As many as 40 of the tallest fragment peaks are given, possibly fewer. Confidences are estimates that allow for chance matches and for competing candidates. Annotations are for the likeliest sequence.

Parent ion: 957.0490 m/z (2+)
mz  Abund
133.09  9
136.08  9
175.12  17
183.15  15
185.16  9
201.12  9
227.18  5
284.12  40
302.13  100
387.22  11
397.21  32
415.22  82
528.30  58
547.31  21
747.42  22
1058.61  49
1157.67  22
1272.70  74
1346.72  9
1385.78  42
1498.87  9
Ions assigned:
  547.31 y5
  747.42 y7
  1058.61 y10
  1157.67 y11
  1272.70 y12
  1385.78 y13
  1498.87 y14
  302.13 b3
  415.22 b4
  528.30 b5
  284.12 b3-H2O
  397.21 b4-H2O
  387.22 a4
  201.12 VT internal
  227.18 LL internal
Suggested sequence: SDVLLIDVTPLSLGIETK
Probability correct: 0.90
Monoisotopic mass: 1912.0769 Da | Error: +3.4 ppm | Cleavages seen: 8 of 17 | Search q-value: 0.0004 | Neutral mass: 1912.083 Da

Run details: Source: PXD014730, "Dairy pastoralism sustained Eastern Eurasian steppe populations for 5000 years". Ancient dental calculus from individuals at archaeological sites in the Eastern Eurasian steppe was analysed by shotgun proteomics to detect dietary milk proteins. The aim was to date the onset of ruminant and horse dairying across about 5000 years. Conditions of this sample: organism: Homo sapiens (ancient); material: dental calculus; extract: demineralized, SP3 protein extraction. The protease here was trypsin. The peptides were measured on Q Exactive.